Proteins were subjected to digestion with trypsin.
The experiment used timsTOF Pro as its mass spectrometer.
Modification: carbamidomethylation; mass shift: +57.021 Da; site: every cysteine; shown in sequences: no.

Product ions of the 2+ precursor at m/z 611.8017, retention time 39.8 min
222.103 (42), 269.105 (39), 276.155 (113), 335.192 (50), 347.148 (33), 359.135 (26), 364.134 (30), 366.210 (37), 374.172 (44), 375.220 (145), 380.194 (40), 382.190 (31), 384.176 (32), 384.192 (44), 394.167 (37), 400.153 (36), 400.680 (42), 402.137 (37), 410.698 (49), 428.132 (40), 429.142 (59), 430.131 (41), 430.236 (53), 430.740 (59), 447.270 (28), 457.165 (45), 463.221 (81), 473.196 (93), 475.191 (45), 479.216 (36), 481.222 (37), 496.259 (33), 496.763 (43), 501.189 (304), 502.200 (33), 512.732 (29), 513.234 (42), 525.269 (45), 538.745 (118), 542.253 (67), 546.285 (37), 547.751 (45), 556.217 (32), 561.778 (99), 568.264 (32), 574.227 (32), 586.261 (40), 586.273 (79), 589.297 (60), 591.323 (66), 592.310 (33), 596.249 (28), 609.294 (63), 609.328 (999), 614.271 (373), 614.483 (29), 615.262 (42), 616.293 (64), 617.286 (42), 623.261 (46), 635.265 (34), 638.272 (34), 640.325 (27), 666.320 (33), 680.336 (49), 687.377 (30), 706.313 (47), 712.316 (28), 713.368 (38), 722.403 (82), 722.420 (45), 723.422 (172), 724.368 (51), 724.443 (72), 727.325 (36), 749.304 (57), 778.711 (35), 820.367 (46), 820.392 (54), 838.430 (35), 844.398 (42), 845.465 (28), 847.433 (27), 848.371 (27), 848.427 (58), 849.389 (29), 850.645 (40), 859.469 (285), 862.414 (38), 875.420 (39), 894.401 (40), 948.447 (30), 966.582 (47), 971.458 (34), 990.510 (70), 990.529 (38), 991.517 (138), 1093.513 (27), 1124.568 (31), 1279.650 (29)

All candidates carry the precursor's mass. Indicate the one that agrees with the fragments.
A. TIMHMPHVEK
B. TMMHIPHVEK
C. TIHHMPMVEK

B. b and y ions with a match: 5 for A, 11 for B and 3 for C.

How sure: confident
Peak labels: 276.155 [y(2) +EK], 375.220 [y(3) +V], 609.328 [y(5) +PH], 722.420 [y(6) +I], 859.469 [y(7) +H], 430.236 [y(7)++], 990.510 [y(8) +M], 364.134 [b(3) +TMM], 501.189 [b(4) +H], 614.271 [b(5) +I], 848.371 [b(7) +PH], 538.745 [b(9)++ +VE], 591.323 [y(5)-H2O], 592.310 [y(5)-NH3], 473.196 [a(4)], 820.392 [a(7)], 269.105 [int MH], 447.270 [int IPHV]